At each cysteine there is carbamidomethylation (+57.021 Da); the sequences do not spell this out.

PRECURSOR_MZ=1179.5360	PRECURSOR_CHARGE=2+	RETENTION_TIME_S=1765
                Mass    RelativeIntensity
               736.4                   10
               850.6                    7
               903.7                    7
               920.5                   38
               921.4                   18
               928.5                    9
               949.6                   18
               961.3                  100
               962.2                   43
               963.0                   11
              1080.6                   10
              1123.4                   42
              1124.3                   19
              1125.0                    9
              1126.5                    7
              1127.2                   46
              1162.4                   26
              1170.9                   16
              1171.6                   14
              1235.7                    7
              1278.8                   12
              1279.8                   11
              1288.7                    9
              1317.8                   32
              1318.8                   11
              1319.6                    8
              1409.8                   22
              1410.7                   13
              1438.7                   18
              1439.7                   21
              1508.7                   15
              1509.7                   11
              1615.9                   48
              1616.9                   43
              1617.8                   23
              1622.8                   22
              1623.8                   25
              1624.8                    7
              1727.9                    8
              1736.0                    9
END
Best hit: HNLEEINVMNEDGTMNELAGK
Match confidence: 90%
Modified residues: none | Molecular formula: C96H156N28O37S2 | Calculated mass: 2357.0628 Da | Error: -2.3 ppm | Explained intensity: 35% | Backbone bonds with an ion: 7 of 20 | From protein: Valine--tRNA ligase (valS, A0A6N3GAX4) | Species: Eubacterium limosum | Neutral mass: 2357.057 Da | Order not fixed by the main ion series: H1-E5, N10-D12, G13-M15, N16-K21
Labelled peaks:
920.5  y(9)
1623.8  y(15) iso1
1409.8  y(13)
1622.8  y(15)
921.4  y(9) iso1
1438.7  b(12)
949.6  b(8)
1170.9  p-H2O++
1508.7  y(14)
1410.7  y(13) iso1
1278.8  y(12)
1279.8  y(12) iso1
1509.7  y(14) iso1
1080.6  b(9)
736.4  b(6)
1736.0  y(16)
1727.9  b(15)
850.6  b(7)
903.7  y(9)-NH3

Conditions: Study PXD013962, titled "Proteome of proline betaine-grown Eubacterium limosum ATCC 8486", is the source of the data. Origin (species): Eubacterium limosum. Experimental condition: strain: ATCC 8486; material: cells; medium: defined medium with 50 mM proline betaine; treatment: growth substrate proline betaine. Enzymatic digestion was performed using trypsin. Acquisition instrument: Orbitrap Fusion. Low-resolution MS/MS; allow 0.5 m/z on fragment masses.